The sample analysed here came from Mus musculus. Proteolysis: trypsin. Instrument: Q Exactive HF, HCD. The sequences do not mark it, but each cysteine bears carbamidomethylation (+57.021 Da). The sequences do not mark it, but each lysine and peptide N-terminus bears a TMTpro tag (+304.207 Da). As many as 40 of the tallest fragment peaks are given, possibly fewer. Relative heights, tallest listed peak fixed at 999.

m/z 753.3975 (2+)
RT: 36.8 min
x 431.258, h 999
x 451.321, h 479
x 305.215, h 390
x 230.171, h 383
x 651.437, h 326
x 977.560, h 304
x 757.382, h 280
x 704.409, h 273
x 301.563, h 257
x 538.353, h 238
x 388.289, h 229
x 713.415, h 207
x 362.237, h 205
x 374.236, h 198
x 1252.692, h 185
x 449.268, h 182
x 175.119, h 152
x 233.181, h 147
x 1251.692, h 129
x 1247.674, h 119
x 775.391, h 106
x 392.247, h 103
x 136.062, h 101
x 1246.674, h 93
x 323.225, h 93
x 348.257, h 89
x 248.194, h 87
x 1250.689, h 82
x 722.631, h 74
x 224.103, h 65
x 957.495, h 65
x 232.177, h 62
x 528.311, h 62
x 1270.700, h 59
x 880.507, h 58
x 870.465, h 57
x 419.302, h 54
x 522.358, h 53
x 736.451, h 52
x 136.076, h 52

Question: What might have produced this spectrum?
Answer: GS[Phospho]PGGDLSK
Match probability: 99%

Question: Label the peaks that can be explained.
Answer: 431.26 (b2-H3PO4); 451.32 (y1); 305.22 (whole tag); 651.44 (y3); 977.56 (y7); 757.38 (b6-H3PO4); 704.41 (precursor-H3PO4 2+); 538.35 (y2); 362.24 (b1); 957.50 (b8-H3PO4); 528.31 (b3-H3PO4); 880.51 (y6); 870.47 (b7-H3PO4)